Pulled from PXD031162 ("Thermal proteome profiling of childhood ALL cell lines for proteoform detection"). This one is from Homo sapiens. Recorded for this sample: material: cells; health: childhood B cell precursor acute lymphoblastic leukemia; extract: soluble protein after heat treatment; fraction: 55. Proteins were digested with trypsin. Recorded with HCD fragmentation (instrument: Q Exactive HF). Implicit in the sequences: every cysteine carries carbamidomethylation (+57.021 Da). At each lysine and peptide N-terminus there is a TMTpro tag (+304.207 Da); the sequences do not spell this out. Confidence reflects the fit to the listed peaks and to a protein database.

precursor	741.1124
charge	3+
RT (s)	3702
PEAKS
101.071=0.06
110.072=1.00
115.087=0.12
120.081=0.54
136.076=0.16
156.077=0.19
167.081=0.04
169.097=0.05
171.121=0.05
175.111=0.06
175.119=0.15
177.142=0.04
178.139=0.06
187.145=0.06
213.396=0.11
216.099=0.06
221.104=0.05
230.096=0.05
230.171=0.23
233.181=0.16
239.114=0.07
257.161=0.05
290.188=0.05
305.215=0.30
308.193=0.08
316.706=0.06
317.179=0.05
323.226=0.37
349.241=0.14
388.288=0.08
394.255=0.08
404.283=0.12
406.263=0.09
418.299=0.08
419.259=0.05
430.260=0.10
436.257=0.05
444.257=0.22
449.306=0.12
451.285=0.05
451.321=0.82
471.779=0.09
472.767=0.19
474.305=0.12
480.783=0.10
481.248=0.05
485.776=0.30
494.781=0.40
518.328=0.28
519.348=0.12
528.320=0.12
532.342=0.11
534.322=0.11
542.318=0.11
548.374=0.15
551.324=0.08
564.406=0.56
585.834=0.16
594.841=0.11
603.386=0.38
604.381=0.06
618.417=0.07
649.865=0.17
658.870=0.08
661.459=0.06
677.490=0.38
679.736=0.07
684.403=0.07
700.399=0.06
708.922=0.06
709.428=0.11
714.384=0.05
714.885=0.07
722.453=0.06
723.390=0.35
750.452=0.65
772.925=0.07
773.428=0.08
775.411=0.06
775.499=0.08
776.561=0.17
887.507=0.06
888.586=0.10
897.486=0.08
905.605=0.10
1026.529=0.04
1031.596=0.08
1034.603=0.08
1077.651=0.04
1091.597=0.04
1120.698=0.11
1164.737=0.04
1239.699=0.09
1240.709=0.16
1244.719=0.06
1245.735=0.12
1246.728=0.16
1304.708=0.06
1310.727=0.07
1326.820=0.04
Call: NLAFHTLSQEVLLK
ID confidence: high
Alternatives: none
Formula: C90[13C]14H171N21[15N]4O27
Mass error: +1.2 ppm
Matched intensity: 55%
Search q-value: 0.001
Source protein: Armadillo-like helical domain-containing protein 3 (ARMH3, Q5T2E6)
Measured neutral mass: 2220.315 Da
Peaks accounted for: 101.071: immonium Q, 110.072: immonium H, 120.081: immonium F, 216.099: int(SQ), 221.104: int(HT-H2O), 239.114: int(HT), 305.215: cleaved tag, 419.259: b1, 444.257: b5++, 451.321: y1, 485.776: b6-H2O++, 494.781: b6++, 532.342: b2, 542.318: b7-H2O++, 551.324: b7++, 564.406: y2, 585.834: b8-H2O++, 594.841: b8++, 603.386: b3, 649.865: b9-H2O++, 658.870: b9++, 677.490: y3, 714.384: b10-H2O++, 714.885: b10-NH3++, 722.453: a4, 723.390: b10++, 750.452: b4, 772.925: b11++, 773.428: b11++ M+1, 776.561: y4, 887.507: b5, 905.605: y5, 1120.698: y7